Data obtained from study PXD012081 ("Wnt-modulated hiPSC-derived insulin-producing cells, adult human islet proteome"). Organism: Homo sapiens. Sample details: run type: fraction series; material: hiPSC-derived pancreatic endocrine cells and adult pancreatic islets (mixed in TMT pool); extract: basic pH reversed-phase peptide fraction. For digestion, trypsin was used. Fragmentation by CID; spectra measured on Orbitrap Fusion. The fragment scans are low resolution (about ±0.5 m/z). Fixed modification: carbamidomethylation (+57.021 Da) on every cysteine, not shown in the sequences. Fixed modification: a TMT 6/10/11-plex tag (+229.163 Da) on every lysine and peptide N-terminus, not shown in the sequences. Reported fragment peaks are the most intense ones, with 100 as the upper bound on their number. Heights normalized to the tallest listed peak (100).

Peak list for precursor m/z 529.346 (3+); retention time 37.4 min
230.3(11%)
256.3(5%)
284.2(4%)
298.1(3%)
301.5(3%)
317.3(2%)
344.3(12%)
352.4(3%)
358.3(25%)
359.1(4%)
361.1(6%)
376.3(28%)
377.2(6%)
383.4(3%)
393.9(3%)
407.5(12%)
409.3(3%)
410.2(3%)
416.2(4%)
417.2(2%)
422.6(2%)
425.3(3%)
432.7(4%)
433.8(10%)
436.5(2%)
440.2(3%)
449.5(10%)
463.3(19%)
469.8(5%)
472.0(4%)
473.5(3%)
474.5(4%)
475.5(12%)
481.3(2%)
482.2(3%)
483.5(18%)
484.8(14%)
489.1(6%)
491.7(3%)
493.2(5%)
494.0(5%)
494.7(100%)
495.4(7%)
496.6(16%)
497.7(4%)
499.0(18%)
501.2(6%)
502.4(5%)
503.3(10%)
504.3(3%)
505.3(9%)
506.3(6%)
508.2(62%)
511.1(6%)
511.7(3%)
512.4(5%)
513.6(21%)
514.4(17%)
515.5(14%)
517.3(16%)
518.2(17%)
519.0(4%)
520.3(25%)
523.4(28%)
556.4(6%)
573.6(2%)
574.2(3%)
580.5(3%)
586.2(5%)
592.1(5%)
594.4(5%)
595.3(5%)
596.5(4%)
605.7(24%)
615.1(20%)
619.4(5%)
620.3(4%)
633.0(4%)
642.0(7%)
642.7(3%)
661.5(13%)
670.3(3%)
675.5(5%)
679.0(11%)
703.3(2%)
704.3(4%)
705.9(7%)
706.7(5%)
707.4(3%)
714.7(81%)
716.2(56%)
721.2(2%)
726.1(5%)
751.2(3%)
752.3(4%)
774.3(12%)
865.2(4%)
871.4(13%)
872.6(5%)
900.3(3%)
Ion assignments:
m/z 376.3: y(1)+
m/z 377.2: y(1)+ isotope
m/z 463.3: b(4)++
m/z 475.5: y(2)+
m/z 615.1: y(7)++
m/z 661.5: y(4)+
Candidates:
#1 QKPIEGVK (95%)
Calculated mass: 1585.0172 Da
Backbone bonds with an ion: 4 of 7
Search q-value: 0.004
Protein's organism: Homo sapiens
Precursor neutral mass: 1585.016 Da